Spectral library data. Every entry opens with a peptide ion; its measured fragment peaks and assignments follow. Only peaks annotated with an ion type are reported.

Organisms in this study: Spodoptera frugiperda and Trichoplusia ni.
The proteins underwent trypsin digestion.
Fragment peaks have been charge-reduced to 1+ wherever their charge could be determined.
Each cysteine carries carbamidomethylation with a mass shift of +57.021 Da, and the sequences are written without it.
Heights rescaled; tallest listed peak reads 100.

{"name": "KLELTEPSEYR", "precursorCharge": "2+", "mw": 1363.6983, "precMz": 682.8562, "ions": {"136.076": [46, "immonium Y"], "158.092": [6, "y1-NH3"], "175.119": [36, "y1"], "185.092": [4, "internal-PS"], "197.129": [8, "internal-LT-H2O"], "214.191": [6, "a2"], "215.139": [11, "internal-LT"], "224.176": [13, "b2-H2O"], "225.159": [11, "b2-NH3"], "242.186": [15, "b2"], "243.133": [14, "internal-LE"], "321.154": [5, "y2-NH3"], "338.182": [46, "y2"], "353.218": [13, "b3-H2O"], "354.201": [5, "b3-NH3"], "371.230": [13, "b3"], "456.319": [13, "a4"], "477.199": [4, "internal-PSEY"], "484.312": [5, "b4"], "634.283": [19, "y5-NH3"], "651.310": [98, "y5"], "762.340": [6, "y6-H2O"], "780.352": [25, "y6"], "881.399": [70, "y7"], "994.484": [60, "y8"], "1105.515": [20, "y9-H2O"], "1123.527": [100, "y9"], "1236.611": [56, "y10"], "1364.707": [33, "prec"]}}
Reliability: 99%

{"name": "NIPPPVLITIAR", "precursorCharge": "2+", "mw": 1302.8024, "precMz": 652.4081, "ions": {"157.134": [5, "internal-IA-CO"], "167.118": [4, "internal-PP-CO"], "169.134": [9, "internal-PV-CO"], "175.119": [11, "y1"], "183.149": [3, "internal-IP-CO"], "185.129": [3, "internal-IA"], "195.113": [6, "internal-PP"], "197.129": [9, "internal-PV"], "199.181": [7, "internal-LI-CO"], "200.140": [34, "a2"], "211.144": [3, "internal-IP"], "215.139": [4, "internal-IT"], "227.176": [3, "internal-LI"], "228.134": [6, "b2"], "294.182": [11, "internal-PPV"], "391.235": [5, "internal-PPPV"], "460.290": [4, "y4"], "573.374": [7, "y5"], "686.457": [12, "y6"], "785.526": [6, "y7"], "882.578": [50, "y8"], "979.631": [100, "y9"], "1076.683": [57, "y10"]}}
Reliability: 99%